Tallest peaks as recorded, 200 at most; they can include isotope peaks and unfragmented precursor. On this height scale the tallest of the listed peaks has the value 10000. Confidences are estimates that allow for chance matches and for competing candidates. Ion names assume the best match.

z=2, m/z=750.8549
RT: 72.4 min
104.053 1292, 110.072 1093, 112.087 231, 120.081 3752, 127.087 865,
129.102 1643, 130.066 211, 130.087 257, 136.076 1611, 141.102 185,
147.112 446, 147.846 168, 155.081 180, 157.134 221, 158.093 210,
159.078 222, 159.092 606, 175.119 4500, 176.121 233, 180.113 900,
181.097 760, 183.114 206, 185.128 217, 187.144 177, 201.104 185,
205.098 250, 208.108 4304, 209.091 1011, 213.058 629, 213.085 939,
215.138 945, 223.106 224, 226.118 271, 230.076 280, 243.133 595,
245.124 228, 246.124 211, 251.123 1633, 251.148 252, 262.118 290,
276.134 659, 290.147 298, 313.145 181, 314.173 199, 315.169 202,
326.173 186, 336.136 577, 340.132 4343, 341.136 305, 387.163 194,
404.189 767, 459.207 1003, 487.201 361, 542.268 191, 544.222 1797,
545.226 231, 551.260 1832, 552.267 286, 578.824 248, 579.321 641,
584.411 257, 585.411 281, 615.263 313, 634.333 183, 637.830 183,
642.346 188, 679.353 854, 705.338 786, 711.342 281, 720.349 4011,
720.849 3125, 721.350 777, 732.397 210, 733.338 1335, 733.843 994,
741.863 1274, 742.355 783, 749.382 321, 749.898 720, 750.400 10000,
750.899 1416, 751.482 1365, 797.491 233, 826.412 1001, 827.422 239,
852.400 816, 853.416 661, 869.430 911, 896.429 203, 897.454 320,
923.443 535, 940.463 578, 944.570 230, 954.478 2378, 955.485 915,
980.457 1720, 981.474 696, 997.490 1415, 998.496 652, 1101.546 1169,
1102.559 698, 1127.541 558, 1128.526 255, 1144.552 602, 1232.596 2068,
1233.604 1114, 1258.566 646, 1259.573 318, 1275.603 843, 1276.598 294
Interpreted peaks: 175.119 y1 +R, 290.147 y2 +D, 404.189 y3 +N, 551.260 y4 +F, 869.430 y6 +FK(+43.01), 940.463 y7 +A, 997.490 y8 +G, 1144.552 y9 +F, 1275.603 y10 +M, 226.118 b2 +QP, 158.093 y1-17, 387.163 y3-17, 705.338 y5-17, 852.400 y6-17, 923.443 y7-17, 980.457 y8-17, 1127.541 y9-17, 1258.566 y10-17, 208.108 b2-18, 209.091 b2-17, 340.132 b3-17, 487.201 b4-17, 544.222 b5-17, 615.263 b6-17, 741.863 prec-18^2, 742.355 prec-17^2, 205.098 internal FG, 230.076 internal ND, 262.118 internal FN, 276.134 internal FGA, 336.136 internal MFG, 104.053 M immonium, 112.087 R-17 immonium, 120.081 F immonium, 176.121 y1 iso1, 341.136 b3-17 iso1, 545.226 b5-17 iso1, 552.267 y4 iso1, 998.496 y8 iso1, 1259.573 y10-17 iso1, 1276.598 y10 iso1
Interpretation: QPMFGAFK(+43.01)FNDR (leaning, 80%)
Observed mass: 1499.695 Da

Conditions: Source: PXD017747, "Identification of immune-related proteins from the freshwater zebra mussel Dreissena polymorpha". Species of origin: Dreissena polymorpha. Proteolysis was carried out with trypsin. Instrument of acquisition: Q Exactive HF.